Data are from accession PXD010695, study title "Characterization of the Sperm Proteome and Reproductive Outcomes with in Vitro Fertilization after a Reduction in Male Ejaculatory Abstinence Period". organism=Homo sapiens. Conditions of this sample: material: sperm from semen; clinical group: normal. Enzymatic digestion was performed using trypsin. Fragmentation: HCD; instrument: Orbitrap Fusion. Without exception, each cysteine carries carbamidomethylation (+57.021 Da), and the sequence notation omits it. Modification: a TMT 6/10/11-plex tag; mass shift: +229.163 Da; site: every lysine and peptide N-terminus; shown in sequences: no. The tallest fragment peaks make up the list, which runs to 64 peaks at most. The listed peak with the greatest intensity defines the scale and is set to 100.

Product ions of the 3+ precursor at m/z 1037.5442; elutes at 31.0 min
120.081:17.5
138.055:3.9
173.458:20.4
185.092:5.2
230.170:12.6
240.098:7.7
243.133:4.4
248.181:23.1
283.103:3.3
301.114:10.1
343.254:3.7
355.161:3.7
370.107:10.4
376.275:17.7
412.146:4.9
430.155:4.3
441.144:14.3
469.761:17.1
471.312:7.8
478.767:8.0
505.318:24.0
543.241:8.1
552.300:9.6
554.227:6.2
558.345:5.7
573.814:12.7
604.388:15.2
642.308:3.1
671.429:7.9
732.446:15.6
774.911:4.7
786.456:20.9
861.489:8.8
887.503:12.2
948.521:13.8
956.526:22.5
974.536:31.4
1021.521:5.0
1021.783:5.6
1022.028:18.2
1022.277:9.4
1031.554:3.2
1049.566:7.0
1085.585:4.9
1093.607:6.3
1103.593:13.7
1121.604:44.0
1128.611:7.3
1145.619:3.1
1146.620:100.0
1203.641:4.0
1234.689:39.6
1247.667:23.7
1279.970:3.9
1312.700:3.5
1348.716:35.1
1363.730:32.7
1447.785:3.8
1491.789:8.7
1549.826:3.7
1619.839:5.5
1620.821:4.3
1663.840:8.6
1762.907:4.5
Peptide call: LQSLDTSFLEQGDVTTPTSEQVEK (very strong, 99%)
PTMs: only the fixed ones | Elemental formula: C129[13C]8H222N30[15N]2O49 | Precursor error: +1.1 ppm | Intensity explained: 75% | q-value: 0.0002 | Species: Homo sapiens | Observed mass: 3109.611 Da | Stretches of unproven order: G12-D13
Fragment ions: 376.275 -> y1 +K, 505.318 -> y2 +E, 604.388 -> y3 +V, 732.446 -> y4 +Q, 861.489 -> y5 +E, 948.521 -> y6 +S, 1049.566 -> y7 +T, 1146.620 -> y8 +P, 573.814 -> y8(2+), 1247.667 -> y9 +T, 1348.716 -> y10 +T, 1447.785 -> y11 +V, 1619.839 -> y13 +GD, 343.254 -> b1 +L, 471.312 -> b2 +Q, 558.345 -> b3 +S, 671.429 -> b4 +L, 786.456 -> b5 +D, 887.503 -> b6 +T, 974.536 -> b7 +S, 1121.604 -> b8 +F, 1234.689 -> b9 +L, 1363.730 -> b10 +E, 1491.789 -> b11 +Q, 1663.840 -> b13 +GD, 1762.907 -> b14 +V, 1128.611 -> y8-H2O, 956.526 -> b7-H2O, 1103.593 -> b8-H2O, 1093.607 -> a8, 243.133 -> LE internal, 301.114 -> QGD internal, 430.155 -> EQGD internal, 543.241 -> PTSEQ internal, 642.308 -> PTSEQV internal, 120.081 -> immonium F, 230.170 -> whole tag